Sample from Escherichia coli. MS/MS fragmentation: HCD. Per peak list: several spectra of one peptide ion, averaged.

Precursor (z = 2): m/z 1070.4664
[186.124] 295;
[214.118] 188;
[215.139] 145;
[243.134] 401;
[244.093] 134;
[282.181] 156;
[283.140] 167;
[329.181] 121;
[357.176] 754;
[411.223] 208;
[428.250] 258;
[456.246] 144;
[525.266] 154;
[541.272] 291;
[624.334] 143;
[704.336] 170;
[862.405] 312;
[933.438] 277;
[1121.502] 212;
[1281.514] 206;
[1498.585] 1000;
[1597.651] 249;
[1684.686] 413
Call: LENVSVGC(cam)C(cam)GMAGTYGHEAK, 0.99
Modified residues: carbamidomethylation on C8 and carbamidomethylation on C9 | Formula: C87H138N26O31S3 | Share of listed intensity explained: 88% | Stretches of unproven order: L1-E2, G7-C9, G10-M11, G13-T14, G16-K20
Annotation: internal-NV-CO (186.12), internal-NV (214.12), a2 (215.14), b2 (243.13), internal-EN (244.09), a3 (329.18), b3 (357.18), a4 (428.25), b4 (456.25), b5-H2O (525.27), y5 (541.27), b6-H2O (624.33), y6 (704.34), y8 (862.41), y9 (933.44), y11 (1121.50), y14 (1498.59), y15 (1597.65), y16 (1684.69)